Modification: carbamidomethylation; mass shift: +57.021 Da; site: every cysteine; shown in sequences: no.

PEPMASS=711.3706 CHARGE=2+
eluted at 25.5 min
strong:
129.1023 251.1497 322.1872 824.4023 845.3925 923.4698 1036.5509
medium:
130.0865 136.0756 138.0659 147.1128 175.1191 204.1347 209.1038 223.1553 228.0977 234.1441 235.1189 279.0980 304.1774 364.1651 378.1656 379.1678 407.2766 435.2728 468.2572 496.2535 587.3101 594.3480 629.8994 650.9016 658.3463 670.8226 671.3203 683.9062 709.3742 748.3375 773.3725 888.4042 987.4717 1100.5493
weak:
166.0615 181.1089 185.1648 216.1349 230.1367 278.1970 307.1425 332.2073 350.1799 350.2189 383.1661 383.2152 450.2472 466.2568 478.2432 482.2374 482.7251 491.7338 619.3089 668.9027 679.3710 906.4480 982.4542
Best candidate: LAHLVDDKM(ox)HAR
Estimated probability: 99%
Matched intensity: 46%
Bond coverage: 8 of 11
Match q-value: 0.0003
From protein: DNA-directed RNA polymerase subunit beta (rpoB, Q73JJ7)
Species: Treponema denticola
Measured neutral mass: 1420.727 Da
Order taken from the database: L1-A2, K8-M9, H10-A11
Fragment matches: 175.1191 y1, 304.1774 b3-18, 322.1872 b3, 350.2189 internal HLV, 383.2152 y3, 407.2766 a4, 435.2728 b4, 587.3101 y10-64^2, 594.3480 y5-64, 619.3089 y10^2, 658.3463 y5, 679.3710 parent-64^2, 709.3742 y6-64, 773.3725 y6, 824.4023 y7-64, 888.4042 y7, 923.4698 y8-64, 987.4717 y8, 1036.5509 y9-64, 1100.5493 y9

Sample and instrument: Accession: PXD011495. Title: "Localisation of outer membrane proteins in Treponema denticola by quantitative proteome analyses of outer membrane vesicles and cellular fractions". Species of origin: Treponema denticola ATCC 35405. Label-free proteomics of Treponema denticola outer membrane vesicles and cellular fractions to localise outer membrane proteins and lipoproteins. Whole cell samples are compared with other fractions across replicates. Sample details: strain: ATCC 35405. The sample was digested using trypsin. The mass spectrometer used for acquisition was Q Exactive.